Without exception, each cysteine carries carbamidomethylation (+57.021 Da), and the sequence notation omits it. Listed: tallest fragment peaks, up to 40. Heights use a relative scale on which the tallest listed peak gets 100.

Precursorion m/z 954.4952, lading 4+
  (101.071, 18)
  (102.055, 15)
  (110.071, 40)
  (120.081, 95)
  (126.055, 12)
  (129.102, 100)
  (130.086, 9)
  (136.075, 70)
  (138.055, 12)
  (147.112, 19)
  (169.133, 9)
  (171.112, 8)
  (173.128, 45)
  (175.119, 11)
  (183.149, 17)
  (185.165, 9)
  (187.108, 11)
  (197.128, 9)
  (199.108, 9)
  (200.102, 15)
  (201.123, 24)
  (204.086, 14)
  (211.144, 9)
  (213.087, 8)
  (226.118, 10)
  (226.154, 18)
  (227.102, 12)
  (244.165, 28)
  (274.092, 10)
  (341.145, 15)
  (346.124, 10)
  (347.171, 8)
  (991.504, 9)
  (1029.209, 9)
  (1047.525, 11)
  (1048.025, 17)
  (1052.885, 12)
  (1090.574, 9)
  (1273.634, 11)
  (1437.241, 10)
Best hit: SLTDELALVDVLEDKLKGEMMDLQ(deam)HGSLFLQTPK
Reliability: 0.30
Close rivals: SLTDELALVDVLEDKLKGEMMDLQHGSLFLQTPK selected as M+1 - 0.25; SLTDELALVDVLEDKLKGEMMDLQHGSLFLQ(deam)TPK - 0.20
Measured neutral mass: 3813.952 Da
Fragment matches (best match):
m/z 101.071: immonium Q
m/z 102.055: immonium E
m/z 110.071: immonium H
m/z 120.081: immonium F
m/z 129.102: y1-H2O
m/z 130.086: y1-NH3
m/z 147.112: y1
m/z 171.112: internal TP-CO
m/z 173.128: a2
m/z 199.108: internal TP
m/z 201.123: b2
m/z 226.154: y2-H2O
m/z 244.165: y2
m/z 346.124: internal TDE
m/z 991.504: y26+++
m/z 1029.209: y27+++
m/z 1052.885: y28+++
m/z 1090.574: y29+++
m/z 1273.634: y22++
m/z 1437.241: y25++

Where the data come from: enzyme=trypsin. Source instrument: Q Exactive HF-X.